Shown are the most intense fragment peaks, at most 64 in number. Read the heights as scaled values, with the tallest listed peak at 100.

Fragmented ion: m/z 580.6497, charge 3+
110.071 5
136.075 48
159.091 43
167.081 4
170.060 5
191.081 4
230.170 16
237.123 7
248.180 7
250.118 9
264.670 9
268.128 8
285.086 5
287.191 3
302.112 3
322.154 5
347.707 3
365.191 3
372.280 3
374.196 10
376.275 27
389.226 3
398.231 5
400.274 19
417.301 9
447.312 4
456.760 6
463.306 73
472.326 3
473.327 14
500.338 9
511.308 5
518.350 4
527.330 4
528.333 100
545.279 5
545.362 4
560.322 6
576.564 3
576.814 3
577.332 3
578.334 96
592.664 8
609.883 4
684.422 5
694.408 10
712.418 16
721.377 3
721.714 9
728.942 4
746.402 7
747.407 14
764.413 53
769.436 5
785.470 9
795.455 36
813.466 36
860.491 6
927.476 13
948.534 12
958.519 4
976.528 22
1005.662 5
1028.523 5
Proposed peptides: {"[+229.1629]-GLQPSTYWDSK[+229.1629]": 0.99}
Formula: C74[13C]8H124N16[15N]2O23
Calculated mass: 1738.9296 Da
Matched intensity: 77%
Backbone bonds with an ion: 9 of 10
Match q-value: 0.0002
Observed mass: 1738.927 Da
Stretches of unproven order: P4-S5
Assignments: immonium Y 136.075, immonium W 159.091, cleaved tag 230.170, b1 287.191, internal WD 302.112, a2 372.280, y4-NH3 2+ 374.196, y1 376.275, b2 400.274, y2 463.306, a3 500.338, b3-NH3 511.308, b3 528.333, y3-H2O 560.322, y3 578.334, a5 684.422, b5-H2O 694.408, b5 712.418, y4-H2O 746.402, y4 764.413, a6 785.470, b6-H2O 795.455, b6 813.466, y5 927.476, a7 948.534, b7-H2O 958.519, b7 976.528, y6 1028.523

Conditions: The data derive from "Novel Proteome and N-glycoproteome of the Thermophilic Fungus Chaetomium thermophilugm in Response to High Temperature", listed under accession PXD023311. The sample comes from Thermochaetoides thermophila. Sample details: strain: CGMCC 3.17990; material: mycelium; medium: CCM medium; time: 3 days growth; temperature: 30, 50 and 55 °C mixed in one TMT set; fraction: 10. Digest: trypsin. Spectra were recorded on Q Exactive Plus using HCD fragmentation.